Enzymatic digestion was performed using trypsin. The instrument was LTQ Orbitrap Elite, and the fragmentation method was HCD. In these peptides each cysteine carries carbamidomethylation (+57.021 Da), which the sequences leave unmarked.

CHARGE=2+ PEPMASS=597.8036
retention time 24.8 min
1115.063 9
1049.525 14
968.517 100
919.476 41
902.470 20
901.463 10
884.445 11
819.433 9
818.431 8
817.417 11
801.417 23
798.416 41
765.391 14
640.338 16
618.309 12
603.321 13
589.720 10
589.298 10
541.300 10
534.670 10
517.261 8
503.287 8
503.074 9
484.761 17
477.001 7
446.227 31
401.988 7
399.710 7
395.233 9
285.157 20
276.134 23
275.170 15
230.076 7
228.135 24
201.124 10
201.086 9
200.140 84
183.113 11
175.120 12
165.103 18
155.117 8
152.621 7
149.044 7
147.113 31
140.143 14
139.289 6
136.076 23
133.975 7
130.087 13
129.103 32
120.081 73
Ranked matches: {"FQTSLTAPSDK": 0.99}
Modifications: none
Error: -0.1 ppm
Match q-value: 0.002
Measured neutral mass: 1193.593 Da
Order not fixed by the main ion series: F1-Q2, S4-L5, P8-D10
Assigned peaks: 147.113 -> y1+; 446.227 -> y4+; 517.261 -> y5+; 618.309 -> y6+; 818.431 -> y8+; 919.476 -> y9+; 276.134 -> b2+; 129.103 -> y1-H2O+; 130.087 -> y1-NH3+; 901.463 -> y9-H2O+; 589.298 -> prec-NH3++; 120.081 -> imm. F